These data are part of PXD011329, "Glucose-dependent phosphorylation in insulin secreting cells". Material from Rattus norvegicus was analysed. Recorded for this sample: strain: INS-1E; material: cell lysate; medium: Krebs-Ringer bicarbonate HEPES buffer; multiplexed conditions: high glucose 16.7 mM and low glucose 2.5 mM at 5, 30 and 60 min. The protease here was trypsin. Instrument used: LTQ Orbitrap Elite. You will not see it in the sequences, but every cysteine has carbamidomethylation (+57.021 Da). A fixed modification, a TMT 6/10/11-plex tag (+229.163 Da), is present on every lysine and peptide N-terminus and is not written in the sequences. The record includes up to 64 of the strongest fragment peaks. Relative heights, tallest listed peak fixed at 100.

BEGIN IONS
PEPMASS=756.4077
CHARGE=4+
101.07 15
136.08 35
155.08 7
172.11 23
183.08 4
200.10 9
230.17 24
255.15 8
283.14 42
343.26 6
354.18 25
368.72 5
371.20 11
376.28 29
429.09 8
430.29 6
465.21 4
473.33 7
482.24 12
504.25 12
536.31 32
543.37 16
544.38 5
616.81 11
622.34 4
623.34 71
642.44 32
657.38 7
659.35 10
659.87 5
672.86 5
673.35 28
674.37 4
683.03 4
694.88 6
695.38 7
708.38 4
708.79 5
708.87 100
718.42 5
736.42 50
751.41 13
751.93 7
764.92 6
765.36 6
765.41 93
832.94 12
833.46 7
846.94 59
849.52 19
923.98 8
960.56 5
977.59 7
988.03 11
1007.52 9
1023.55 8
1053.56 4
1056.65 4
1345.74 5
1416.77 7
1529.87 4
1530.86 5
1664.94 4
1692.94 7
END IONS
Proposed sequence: EVDRYDAPGIALYPGQAQLLSCK
Chance of being right: 0.99
Alternative assignments: none
Modifications: only the fixed ones
Monoisotopic mass: 3021.5999 Da
Precursor mass error: +0.6 ppm
Bond coverage: 11 of 22
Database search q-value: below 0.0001
Organism: Rattus norvegicus
Observed mass: 3021.602 Da
Order not fixed by the main ion series: E1-D6, A7-G9, P14-G15, Q16-L19
Annotation:
101.07,imm. Q
136.08,imm. Y
155.08,int(PG)
172.11,int(QA-CO)
200.10,int(QA)
230.17,intact tag
283.14,int(PGQ)
354.18,int(PGQA)
368.72,y4(2+)
371.20,int(VDR)
376.28,y1
430.29,a2
482.24,int(PGQAQ)
504.25,b6(2+)
536.31,y2
616.81,b9(2+)
623.34,y3
673.35,b10(2+)
708.87,b11(2+)
736.42,y4
765.41,b12(2+)
846.94,b13(2+)
923.98,b15(2+)